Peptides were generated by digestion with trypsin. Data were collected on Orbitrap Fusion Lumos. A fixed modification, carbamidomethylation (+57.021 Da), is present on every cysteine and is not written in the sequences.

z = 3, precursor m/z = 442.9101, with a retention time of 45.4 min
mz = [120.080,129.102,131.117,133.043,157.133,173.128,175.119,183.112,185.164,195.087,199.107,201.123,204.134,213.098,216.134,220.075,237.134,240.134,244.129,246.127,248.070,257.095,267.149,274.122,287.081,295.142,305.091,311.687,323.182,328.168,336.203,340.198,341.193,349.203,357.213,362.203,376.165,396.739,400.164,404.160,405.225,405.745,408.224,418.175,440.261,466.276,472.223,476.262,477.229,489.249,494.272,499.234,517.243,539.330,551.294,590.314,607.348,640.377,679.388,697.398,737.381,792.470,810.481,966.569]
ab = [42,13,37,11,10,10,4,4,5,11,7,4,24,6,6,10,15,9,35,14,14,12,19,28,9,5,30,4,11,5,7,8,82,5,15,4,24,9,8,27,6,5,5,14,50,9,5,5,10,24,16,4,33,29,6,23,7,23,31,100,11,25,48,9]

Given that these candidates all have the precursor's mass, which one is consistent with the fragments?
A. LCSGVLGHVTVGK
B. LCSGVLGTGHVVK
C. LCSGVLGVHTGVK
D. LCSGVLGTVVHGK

Answer: D
Looking at matched b and y ions, we get 10 for A, 11 for B, 9 for C and 13 for D.

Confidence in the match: almost certain
Peak identities:
- y2, 204.134
- y3, 341.193
- y4, 440.261
- y5, 539.330
- y6, 640.377
- y7, 697.398
- y7^2, 349.203
- y8, 810.481
- y8^2, 405.745
- y10, 966.569
- b2, 274.122
- b4, 418.175
- b5, 517.243
- y1-18, 129.102
- y3-18, 323.182
- y6-18^2, 311.687
- y7-18, 679.388
- y7-18^2, 340.198
- y8-18, 792.470
- y8-18^2, 396.739
- b4-18, 400.164
- b5-18, 499.234
- a2, 246.127
- a5, 489.249
- TV-28 internal, 173.128
- TV-18 internal, 183.112
- HG internal, 195.087
- TV internal, 201.123
- CS-28 internal, 220.075
- VH internal, 237.134
- SGV internal, 244.129
- CS internal, 248.070
- CSG-18 internal, 287.081
- CSG internal, 305.091
- VVH internal, 336.203
- SGVL internal, 357.213
- CSGV internal, 404.160
- imm. C(cam), 133.043
Apparently also in the isolation window: FFIDQSK, 2+, precursor 442.73. Ions: b2 295.142, y3 362.203, y4 477.229, y5 590.314, y6 737.381